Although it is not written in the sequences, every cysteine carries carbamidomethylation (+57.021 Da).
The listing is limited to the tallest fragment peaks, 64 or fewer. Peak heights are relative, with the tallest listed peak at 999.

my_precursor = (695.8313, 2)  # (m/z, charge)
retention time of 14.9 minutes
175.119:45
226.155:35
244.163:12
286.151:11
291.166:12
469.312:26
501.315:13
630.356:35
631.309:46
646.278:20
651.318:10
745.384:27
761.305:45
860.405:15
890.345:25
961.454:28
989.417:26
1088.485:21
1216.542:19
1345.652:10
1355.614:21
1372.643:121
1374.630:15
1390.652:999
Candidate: EGSRTDDEVVQR (confidence 99%)
Modifications: none
Formula: C54H91N19O24
Calculated monoisotopic mass: 1389.6484 Da
Precursor error: -0.3 ppm
Backbone bonds with an ion: 9 of 11
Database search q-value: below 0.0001
Species: Homo sapiens
Fragment annotation: {"175.12": "y1", "501.32": "y4", "630.36": "y5", "745.38": "y6", "860.41": "y7", "961.45": "y8", "631.31": "y11²⁺", "646.28": "b6", "761.31": "b7", "890.35": "b8", "989.42": "b9", "1088.49": "b10", "1216.54": "b11", "286.15": "y2-NH3", "1390.65": "p"}

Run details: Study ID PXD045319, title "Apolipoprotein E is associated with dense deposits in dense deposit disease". This one is from Homo sapiens. Experimental condition: material: laser-microdissected glomeruli (FFPE kidney biopsy); clinical group: C3 glomerulonephritis. The peptides come from proteins digested with trypsin.